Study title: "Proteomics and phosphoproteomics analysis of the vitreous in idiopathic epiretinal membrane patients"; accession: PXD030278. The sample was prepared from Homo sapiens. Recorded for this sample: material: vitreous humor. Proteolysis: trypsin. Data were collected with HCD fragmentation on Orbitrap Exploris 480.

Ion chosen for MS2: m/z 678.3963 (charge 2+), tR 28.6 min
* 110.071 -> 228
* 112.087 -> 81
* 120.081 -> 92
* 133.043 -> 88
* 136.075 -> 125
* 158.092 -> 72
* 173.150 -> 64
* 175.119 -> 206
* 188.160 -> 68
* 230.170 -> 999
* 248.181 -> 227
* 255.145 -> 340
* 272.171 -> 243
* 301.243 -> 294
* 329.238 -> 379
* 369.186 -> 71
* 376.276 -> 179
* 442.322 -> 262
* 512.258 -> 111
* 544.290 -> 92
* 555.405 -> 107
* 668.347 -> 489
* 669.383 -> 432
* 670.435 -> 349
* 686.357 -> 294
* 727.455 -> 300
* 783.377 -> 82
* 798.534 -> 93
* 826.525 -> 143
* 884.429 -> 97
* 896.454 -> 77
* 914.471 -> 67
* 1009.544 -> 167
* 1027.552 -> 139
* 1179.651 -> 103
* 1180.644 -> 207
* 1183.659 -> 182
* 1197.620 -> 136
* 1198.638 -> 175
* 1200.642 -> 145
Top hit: not identified